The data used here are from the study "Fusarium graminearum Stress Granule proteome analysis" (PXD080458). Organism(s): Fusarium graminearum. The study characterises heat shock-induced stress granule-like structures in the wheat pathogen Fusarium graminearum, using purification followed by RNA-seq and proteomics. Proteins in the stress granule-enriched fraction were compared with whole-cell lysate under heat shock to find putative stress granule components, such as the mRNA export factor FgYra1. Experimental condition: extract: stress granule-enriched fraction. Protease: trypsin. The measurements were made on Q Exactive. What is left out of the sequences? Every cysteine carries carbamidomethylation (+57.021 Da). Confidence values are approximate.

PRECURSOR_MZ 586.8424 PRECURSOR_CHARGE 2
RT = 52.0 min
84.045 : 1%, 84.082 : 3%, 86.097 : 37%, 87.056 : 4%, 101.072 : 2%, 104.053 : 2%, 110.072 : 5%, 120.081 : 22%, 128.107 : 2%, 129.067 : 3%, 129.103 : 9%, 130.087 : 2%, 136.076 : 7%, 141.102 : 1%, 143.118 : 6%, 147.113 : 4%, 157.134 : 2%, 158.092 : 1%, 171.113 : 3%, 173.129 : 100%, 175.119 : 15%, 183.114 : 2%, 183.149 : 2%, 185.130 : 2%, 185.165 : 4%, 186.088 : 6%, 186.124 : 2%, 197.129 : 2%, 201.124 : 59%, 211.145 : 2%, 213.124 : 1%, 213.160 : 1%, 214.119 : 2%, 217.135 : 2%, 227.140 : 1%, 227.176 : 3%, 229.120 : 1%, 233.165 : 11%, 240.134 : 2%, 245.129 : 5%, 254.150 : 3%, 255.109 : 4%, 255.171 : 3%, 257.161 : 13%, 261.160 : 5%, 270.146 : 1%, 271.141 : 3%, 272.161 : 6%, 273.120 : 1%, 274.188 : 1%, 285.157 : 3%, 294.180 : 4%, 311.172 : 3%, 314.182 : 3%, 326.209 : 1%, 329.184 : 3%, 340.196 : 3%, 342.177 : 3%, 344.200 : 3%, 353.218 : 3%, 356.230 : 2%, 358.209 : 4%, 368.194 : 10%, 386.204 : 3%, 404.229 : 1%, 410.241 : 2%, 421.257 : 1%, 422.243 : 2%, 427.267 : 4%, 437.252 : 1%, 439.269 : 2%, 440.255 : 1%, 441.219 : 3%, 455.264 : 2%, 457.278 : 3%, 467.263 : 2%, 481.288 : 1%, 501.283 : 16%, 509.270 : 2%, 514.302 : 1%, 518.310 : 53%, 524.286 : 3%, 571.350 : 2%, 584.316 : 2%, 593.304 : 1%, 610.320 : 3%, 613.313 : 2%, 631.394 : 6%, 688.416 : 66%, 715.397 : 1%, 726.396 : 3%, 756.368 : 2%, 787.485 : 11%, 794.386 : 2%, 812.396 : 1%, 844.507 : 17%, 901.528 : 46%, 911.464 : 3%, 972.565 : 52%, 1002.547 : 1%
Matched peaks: 175.119: y1 +R, 274.188: y2 +V, 421.257: y3 +F, 518.310: y4 +P, 631.394: y5 +I, 688.416: y6 +G, 787.485: y7 +V, 844.507: y8 +G, 901.528: y9 +G, 972.565: y10 +A, 201.124: b2 +SL, 272.161: b3 +A, 329.184: b4 +G, 386.204: b5 +G, 158.092: y1-NH3, 257.161: y2-NH3, 404.229: y3-NH3, 501.283: y4-NH3, 183.114: b2-H2O, 254.150: b3-H2O, 311.172: b4-H2O, 368.194: b5-H2O, 467.263: b6-H2O, 524.286: b7-H2O, 173.129: a2, 358.209: a5, 101.072: AG-CO internal, 129.067: AG internal, 143.118: GI-CO internal, 157.134: LA-CO internal, 171.113: GI internal, 183.149: IP-CO internal, 185.130: LA internal, 186.088: AGG internal, 211.145: IP internal, 214.119: GGV internal, 217.135: PF-CO internal, 245.129: PF internal, 271.141: GGVG internal, 285.157: AGGV internal, 344.200: PFV internal, 86.097: immonium L/I, 120.081: immonium F
Putative peptide: SLAGGVGIPFVR (99%)
Elemental formula: C54H89N15O14
Theoretical neutral mass: 1171.6713 Da
Precursor error: -0.9 ppm
Bonds covered: 10 of 11
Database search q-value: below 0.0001
Source protein: non-specific serine/threonine protein kinase (FUG_LOCUS55333, A0A2H3G1G2)
Protein positions: 61-72